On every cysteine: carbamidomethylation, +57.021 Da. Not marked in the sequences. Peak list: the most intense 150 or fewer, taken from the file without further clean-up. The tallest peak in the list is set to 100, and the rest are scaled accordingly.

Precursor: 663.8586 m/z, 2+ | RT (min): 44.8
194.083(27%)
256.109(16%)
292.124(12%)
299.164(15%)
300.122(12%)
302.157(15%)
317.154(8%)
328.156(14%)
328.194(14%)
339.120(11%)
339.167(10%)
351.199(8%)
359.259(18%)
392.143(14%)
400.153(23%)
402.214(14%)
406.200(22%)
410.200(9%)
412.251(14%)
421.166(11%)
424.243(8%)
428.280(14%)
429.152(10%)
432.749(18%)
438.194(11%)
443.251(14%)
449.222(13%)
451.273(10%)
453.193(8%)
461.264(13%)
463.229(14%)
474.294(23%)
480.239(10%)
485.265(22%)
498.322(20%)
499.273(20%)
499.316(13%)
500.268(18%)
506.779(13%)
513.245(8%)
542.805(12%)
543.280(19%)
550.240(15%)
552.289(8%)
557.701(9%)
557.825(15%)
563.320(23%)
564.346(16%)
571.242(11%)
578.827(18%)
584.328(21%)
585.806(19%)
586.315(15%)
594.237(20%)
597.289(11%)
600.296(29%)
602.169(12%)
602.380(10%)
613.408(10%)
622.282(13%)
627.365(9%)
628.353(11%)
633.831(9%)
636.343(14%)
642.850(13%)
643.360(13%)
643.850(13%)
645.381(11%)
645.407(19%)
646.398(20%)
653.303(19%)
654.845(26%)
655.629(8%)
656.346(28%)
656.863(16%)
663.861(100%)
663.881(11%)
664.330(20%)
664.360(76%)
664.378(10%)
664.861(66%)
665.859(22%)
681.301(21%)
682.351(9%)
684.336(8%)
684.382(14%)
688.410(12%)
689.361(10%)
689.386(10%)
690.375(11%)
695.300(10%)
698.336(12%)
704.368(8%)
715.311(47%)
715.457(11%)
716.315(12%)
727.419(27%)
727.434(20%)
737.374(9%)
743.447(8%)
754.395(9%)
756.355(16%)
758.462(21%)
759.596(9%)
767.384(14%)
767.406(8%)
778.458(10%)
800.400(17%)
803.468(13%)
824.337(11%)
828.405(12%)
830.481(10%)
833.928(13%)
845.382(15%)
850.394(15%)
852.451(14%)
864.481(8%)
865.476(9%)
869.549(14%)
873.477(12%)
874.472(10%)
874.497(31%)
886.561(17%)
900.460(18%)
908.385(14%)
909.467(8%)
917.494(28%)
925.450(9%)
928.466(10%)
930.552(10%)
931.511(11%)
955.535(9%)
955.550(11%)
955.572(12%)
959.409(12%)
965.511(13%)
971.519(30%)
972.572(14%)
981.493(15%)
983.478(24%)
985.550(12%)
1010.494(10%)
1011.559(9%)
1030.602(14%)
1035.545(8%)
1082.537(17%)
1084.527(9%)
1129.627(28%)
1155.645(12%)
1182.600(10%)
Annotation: -
Peptide matches: no peptide assigned
Measured neutral mass: 1325.703 Da

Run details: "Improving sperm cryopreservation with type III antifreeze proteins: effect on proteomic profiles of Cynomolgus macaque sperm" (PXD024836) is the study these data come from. Sample conditions: organism: Macaca fascicularis; material: sperm. Peptides were produced with trypsin as the protease. The measurements were made on timsTOF Pro.